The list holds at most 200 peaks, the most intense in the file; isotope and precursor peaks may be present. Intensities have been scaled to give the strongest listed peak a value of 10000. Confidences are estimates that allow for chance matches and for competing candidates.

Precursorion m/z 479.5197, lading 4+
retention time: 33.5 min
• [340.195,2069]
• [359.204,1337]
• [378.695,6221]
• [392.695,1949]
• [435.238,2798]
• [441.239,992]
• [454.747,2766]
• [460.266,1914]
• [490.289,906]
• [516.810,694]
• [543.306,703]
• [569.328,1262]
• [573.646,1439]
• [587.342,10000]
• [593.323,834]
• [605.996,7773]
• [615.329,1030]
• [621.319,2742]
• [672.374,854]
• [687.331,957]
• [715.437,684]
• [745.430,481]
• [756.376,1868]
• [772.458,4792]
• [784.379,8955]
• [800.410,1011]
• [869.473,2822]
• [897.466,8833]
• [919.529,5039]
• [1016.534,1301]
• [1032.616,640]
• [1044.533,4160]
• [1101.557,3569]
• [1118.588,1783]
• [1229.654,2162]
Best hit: VPGRFYYLFGKPIETK (very strong, 99%)
Theoretical neutral mass: 1914.0404 Da | Share of listed intensity explained: 49% | Backbone bonds with an ion: 8 of 15 | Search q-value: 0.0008 | Source protein: Phytyl ester synthase 1, chloroplastic (PES1, Q9ZVN2) | Residues: 626-641 | Organism: Arabidopsis thaliana | Observed mass: 1914.050 Da | Residues whose order the peaks leave open: G3-Y7, I13-K16
Peak labels: y5 (587.342) | int. PGRFYY (784.379) | y15+++ (605.996) | y8 (919.529) | y7 (772.458) | int. PGRFY (621.319) | y8++ (460.266) | y14+++ (573.646) | y5-H2O (569.328) | int. PIET (441.239) | y4 (490.289) | y9++ (516.810) | y6 (715.437) | y9 (1032.616)

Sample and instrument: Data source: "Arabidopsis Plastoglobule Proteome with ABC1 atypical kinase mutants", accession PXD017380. The sample analysed here came from Arabidopsis thaliana. Cleaved with trypsin. Instrument | Q Exactive.